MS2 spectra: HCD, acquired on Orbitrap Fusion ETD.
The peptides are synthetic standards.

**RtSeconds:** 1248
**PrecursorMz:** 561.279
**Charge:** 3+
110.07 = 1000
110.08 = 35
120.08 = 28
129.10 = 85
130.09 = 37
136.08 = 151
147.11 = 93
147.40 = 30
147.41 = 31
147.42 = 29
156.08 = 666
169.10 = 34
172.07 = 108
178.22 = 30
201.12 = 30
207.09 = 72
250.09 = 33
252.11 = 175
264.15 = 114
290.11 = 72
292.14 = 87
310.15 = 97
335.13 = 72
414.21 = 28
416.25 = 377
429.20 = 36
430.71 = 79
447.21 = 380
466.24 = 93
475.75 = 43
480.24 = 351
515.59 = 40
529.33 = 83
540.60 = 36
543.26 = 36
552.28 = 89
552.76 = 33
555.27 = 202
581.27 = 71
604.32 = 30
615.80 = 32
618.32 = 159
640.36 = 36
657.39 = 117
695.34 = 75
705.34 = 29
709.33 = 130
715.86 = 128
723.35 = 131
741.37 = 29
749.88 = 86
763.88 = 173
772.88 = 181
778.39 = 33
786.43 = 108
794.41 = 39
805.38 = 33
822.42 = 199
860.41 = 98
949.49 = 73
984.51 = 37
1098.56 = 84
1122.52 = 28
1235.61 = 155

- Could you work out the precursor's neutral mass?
  1680.815 Da, where the mass equals 3 times (m/z − 1.00728).

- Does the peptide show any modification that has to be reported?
  No reportable modification.

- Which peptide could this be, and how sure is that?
    HNTVEQLHYIPGHH: 0.99

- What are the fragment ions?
  156.08	y1
447.21	y4
723.35	y6
860.41	y7
430.71	y7²⁺
615.80	y10²⁺
715.86	y12²⁺
772.88	y13²⁺
515.59	y13³⁺
252.11	b2
581.27	b5
709.33	b6
822.42	b7
480.24	b8²⁺
1122.52	b9
1235.61	b10
618.32	b10²⁺
695.34	b12²⁺
763.88	b13²⁺
429.20	y4-H2O
805.38	b7-NH3
552.76	b9-H2O²⁺
794.41	a7
555.27	precursor-H2O³⁺
201.12	TV internal
292.14	PGH internal
414.21	LHY internal
110.07	imm(H)
136.08	imm(Y)